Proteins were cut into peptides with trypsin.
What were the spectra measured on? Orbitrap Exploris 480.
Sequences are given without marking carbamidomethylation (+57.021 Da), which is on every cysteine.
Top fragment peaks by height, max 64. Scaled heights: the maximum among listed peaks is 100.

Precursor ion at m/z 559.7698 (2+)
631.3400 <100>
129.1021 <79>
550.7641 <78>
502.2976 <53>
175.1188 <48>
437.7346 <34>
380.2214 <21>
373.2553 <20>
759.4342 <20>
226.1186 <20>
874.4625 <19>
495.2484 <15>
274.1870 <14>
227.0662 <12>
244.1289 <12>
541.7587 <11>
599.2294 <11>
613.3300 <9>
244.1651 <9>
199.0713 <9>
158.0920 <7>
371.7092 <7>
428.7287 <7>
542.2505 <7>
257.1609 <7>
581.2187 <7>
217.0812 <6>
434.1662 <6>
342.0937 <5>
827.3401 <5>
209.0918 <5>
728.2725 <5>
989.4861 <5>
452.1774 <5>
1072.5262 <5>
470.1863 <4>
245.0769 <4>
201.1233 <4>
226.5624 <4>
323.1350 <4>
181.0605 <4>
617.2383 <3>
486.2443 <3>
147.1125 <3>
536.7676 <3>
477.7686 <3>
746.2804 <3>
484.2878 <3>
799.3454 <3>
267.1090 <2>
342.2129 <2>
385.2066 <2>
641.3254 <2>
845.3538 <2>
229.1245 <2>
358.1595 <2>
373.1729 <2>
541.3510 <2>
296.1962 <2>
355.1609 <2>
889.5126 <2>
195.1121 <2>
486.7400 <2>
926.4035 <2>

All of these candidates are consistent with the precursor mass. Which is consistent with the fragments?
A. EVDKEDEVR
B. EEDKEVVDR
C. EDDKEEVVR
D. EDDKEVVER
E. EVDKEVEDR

Candidate C. Matches (b and y ions) = 5 for A, 3 for B, 15 for C, 11 for D and 3 for E.

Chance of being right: 99%
Fragment annotation:
y5+	631.3400
prec-H2O++	550.7641
y4+	502.2976
y1+	175.1188
y7++	437.7346
y6++	380.2214
y3+	373.2553
y6+	759.4342
y7+	874.4625
y8++	495.2484
y2+	274.1870
b2-H2O+	227.0662
internal DK	244.1289
b5-H2O+	599.2294
y5-H2O+	613.3300
y1-NH3+	158.0920
y6-NH3++	371.7092
y7-H2O++	428.7287
y2-NH3+	257.1609
a2+	217.0812
b3-H2O+	342.0937
b7-H2O+	827.3401
b6-H2O+	728.2725
y8+	989.4861
b4-H2O+	470.1863
b2+	245.0769
b5+	617.2383
y8-H2O++	486.2443
b6+	746.2804
y4-H2O+	484.2878
b7+	845.3538
internal EEV	358.1595
internal DKE	373.1729
internal DKE-H2O	355.1609
y8-NH3++	486.7400
b8-H2O+	926.4035